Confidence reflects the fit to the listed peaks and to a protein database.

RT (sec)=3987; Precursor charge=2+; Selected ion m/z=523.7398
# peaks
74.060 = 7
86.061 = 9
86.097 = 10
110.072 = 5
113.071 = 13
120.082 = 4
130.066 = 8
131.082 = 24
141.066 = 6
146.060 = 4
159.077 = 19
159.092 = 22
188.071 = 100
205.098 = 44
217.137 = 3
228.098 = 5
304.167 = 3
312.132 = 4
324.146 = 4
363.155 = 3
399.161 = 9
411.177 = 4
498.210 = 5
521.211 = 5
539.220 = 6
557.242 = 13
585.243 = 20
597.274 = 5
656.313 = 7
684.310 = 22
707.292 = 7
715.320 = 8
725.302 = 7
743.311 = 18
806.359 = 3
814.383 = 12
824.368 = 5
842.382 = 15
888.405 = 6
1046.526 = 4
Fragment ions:
ion	m/z
y1	205.098
y2	304.167
y7	888.405
b2	159.077
b7	743.311
b8	842.382
b2-H2O	141.066
b3-H2O	228.098
b6-H2O	539.220
b7-H2O	725.302
b7-H2O++	363.155
b8-H2O	824.368
a2	131.082
a7	715.320
a8	814.383
internal SSH	312.132
internal HW	324.146
internal SSSH	399.161
internal SHW	411.177
internal SSHW	498.210
imm. T	74.060
imm. H	110.072
imm. W	159.092
ID: GTSSSHWVW
Confidence: firm, 99%
Calculated mass: 1045.4617 Da
Backbone bonds with an ion: 3 of 8
Protein match: Tumor necrosis factor receptor superfamily member 14 (TNFRSF14, Q92956)
Residues: 195-203
Organism: Homo sapiens

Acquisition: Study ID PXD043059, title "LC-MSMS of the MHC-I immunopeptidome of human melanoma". The specimen is from Homo sapiens. Sample details: extract: MHC class I immunoprecipitated peptides. The peptides were measured without protease digestion. The instrument used was orbitrap.